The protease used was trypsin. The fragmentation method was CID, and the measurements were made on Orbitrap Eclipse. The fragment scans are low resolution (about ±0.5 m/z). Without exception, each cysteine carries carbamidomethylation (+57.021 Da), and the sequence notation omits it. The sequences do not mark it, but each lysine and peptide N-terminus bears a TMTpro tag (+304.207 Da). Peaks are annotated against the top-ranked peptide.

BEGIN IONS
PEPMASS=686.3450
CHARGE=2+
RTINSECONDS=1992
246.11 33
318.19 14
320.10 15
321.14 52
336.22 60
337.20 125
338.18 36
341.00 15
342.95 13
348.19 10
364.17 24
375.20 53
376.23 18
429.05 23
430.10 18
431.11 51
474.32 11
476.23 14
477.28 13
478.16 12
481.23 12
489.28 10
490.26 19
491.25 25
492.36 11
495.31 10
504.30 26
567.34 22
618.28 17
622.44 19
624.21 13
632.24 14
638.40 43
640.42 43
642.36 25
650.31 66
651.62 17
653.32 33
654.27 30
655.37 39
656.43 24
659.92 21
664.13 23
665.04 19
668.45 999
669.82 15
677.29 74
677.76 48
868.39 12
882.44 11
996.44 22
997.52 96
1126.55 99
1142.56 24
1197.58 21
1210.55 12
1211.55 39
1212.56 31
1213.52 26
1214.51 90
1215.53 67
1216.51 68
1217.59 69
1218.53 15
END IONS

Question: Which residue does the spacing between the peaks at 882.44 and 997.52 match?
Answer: Here the gap is 115.08, a match for aspartate (D) with its residue mass of 115.03.

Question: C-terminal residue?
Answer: It is arginine (R).

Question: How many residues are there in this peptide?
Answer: 9 residues.

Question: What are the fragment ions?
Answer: y2+ +AR (246.11); y3+ +E (375.20); y5+ +YD (653.32); y8+ +QQS (996.44); b2+ +AQ (504.30); b5+ +QSY (882.44); b6+ +D (997.52); b7+ +E (1126.55); b8+ +A (1197.58)

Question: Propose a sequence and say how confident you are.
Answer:
* AQQSYDEAR (very strong)

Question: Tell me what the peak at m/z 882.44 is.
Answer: The signal at m/z 882.44 corresponds to b5+, namely the first 5 residues (AQQSY), charge 1+.

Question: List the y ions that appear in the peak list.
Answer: y2, y3, y5 and y8.

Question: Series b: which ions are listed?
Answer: b2, b5, b6, b7 and b8.

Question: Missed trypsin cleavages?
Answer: There are none.